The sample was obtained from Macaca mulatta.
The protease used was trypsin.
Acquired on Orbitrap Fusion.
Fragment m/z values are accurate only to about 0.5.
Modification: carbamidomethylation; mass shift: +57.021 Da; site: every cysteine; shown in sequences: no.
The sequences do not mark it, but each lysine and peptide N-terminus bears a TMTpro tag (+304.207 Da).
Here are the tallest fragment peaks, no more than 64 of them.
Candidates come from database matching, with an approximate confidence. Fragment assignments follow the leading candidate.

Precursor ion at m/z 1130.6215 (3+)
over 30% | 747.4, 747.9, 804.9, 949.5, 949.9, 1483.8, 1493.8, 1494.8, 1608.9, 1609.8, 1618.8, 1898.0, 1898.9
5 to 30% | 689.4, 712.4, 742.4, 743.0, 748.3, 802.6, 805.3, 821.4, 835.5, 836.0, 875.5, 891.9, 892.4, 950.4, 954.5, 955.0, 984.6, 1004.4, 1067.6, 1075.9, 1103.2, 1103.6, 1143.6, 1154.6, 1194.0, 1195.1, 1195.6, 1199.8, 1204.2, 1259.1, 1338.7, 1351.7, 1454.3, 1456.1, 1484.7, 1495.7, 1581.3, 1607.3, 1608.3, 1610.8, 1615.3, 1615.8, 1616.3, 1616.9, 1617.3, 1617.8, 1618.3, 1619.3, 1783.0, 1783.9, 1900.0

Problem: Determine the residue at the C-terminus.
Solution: Lysine [K].

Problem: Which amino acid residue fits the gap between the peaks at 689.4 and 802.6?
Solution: The interval measures 113.2 and matches leucine or isoleucine (L/I), residue mass 113.1.

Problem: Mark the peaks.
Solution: 712.4 y3 +TCK | 875.5 y4 +Y | 1004.4 y5 +E | 1493.8 y7 +GK | 747.4 y7 2+ | 804.9 y8 2+ +N | 954.5 y10 2+ +WL | 1075.9 y12 2+ +QD | 689.4 b4 | 802.6 b5 +L | 1103.6 b8 +TVT | 1483.8 b11 +HQD | 742.4 b11 2+ | 835.5 b12 2+ +W | 1783.0 b13 +L | 891.9 b13 2+ | 949.5 b14 2+ +N | 1194.0 b16 2+ +GK | 984.6 b7-H2O | 1484.7 b11 M+1 | 1494.8 y7 M+1 | 1783.9 b13 M+1

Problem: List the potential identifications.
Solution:
* VVSVLTVTHQDWLNGKEYTCK (90%)

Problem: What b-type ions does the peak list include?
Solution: b4, b5, b8, b11, b12, b13, b14 and b16.